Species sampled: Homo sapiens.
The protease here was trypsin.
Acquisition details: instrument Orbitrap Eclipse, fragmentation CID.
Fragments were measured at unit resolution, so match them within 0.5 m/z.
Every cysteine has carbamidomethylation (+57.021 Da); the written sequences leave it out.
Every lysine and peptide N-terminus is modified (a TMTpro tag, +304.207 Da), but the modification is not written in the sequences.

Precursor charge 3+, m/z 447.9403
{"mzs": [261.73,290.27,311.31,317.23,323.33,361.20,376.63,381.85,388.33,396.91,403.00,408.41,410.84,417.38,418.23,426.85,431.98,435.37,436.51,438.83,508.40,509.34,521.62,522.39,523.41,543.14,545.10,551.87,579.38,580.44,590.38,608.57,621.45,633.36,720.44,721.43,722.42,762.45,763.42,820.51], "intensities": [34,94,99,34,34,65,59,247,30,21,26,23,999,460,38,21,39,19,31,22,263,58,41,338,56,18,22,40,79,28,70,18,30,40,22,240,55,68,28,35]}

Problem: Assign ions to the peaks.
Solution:
ion	m/z
y3^2	311.31
b5^2	417.38
y2	508.40
y2 M+1	509.34
y3	621.45
b4	721.43

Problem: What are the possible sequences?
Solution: MSPTIGK
Posterior probability: 85%